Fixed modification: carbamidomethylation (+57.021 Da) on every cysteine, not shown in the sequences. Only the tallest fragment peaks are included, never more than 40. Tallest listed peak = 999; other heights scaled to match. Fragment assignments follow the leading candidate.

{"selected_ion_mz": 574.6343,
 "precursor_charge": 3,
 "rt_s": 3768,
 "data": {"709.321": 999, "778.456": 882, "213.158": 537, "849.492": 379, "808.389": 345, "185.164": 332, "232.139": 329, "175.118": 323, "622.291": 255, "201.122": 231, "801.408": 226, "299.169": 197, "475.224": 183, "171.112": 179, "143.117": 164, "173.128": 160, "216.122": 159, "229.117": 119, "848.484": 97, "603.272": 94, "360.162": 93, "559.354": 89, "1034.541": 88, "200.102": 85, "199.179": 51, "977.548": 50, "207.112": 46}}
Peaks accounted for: {"y1": 175.118, "y2": 232.139, "y4": 475.224, "y5": 622.291, "y6": 709.321, "y7": 808.389, "b2": 213.158, "b8": 801.408, "a2": 185.164, "internal GL-CO": 143.117, "internal GL": 171.112, "internal PDGYGL": 603.272}
Best match: IVVPDGYGLVSFQDGR, probability 99%
PTMs: none
Elemental formula: C78H120N20O24
Error: +1.5 ppm
Share of listed intensity explained: 59%
Backbone bonds with an ion: 8 of 15
Neutral mass: 1720.881 Da

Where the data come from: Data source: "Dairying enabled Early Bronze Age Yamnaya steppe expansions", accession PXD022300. Recorded for this sample: organism: Homo sapiens; material: dental calculus (ancient). The protease here was trypsin. Source instrument: Q Exactive HF.